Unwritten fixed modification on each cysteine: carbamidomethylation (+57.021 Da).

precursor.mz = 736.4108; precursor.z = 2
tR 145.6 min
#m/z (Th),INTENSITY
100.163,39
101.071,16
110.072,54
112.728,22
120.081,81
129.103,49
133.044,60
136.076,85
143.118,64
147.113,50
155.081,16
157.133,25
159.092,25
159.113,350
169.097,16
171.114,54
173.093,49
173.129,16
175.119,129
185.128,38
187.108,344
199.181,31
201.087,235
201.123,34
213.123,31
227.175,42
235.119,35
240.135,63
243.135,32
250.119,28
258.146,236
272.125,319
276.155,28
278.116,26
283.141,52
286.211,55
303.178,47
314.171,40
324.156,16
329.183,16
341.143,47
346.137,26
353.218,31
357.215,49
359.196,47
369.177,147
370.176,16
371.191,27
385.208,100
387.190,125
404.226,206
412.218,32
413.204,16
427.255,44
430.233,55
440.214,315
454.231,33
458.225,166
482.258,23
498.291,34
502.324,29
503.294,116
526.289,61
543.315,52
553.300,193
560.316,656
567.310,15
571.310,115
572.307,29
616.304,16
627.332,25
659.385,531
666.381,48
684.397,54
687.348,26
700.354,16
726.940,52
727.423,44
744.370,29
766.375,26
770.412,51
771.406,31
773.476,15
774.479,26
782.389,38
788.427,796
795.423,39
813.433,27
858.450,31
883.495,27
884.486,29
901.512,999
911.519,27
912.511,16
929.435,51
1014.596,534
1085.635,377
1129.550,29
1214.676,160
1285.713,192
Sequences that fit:
* SVAEALLEVGVTQR (99%)
Modified residues: none; Formula: C63H110N18O22; Calculated monoisotopic mass: 1470.8042 Da; Precursor mass error: +1.9 ppm; Bonds covered: 12 of 13; From protein: Prenylcysteine oxidase 1 like (PCYOX1L, A0A8V0YEK9); Protein positions: 191-204; Protein's organism: Gallus gallus
Interpreted peaks: 901.512 = y8 | 788.427 = y7 | 560.316 = y5 | 1014.596 = y9 | 659.385 = y6 | 1085.635 = y10 | 159.113 = a2 | 187.108 = b2 | 272.125 = internal AEA | 440.214 = b5-H2O | 258.146 = b3 | 201.087 = internal AE | 404.226 = y3 | 553.300 = b6-H2O | 1285.713 = y12 | 458.225 = b5 | 1214.676 = y11 | 369.177 = b4-H2O | 175.119 = y1 | 387.190 = b4 | 503.294 = y4 | 571.310 = b6 | 385.208 = internal AEAL | 143.118 = internal VA-CO | 240.135 = b3-H2O | 430.233 = a5 | 171.114 = internal VA | 684.397 = b7 | 543.315 = y10^2+ | 770.412 = y7-H2O | 173.093 = internal AE-CO | 357.215 = internal VGVT | 666.381 = b7-H2O | 303.178 = y2 | 427.255 = internal EALL | 227.175 = internal LL | 314.171 = internal EAL | 795.423 = b8-H2O | 185.128 = internal AL | 201.123 = internal VT | 243.135 = internal LE | 199.181 = internal LL-CO | 771.406 = y7-NH3 | 884.486 = y8-NH3 | 371.191 = internal VAEA | 813.433 = b8 | 883.495 = y8-H2O | 157.133 = internal AL-CO | 912.511 = b9 | 101.071 = imm(Q) | 169.097 = b2-H2O | 173.129 = internal VT-CO | 329.183 = internal VTQ

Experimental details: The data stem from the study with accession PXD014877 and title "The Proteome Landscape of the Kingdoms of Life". The protease here was trypsin. Mass spectrometer Q Exactive, fragmentation HCD.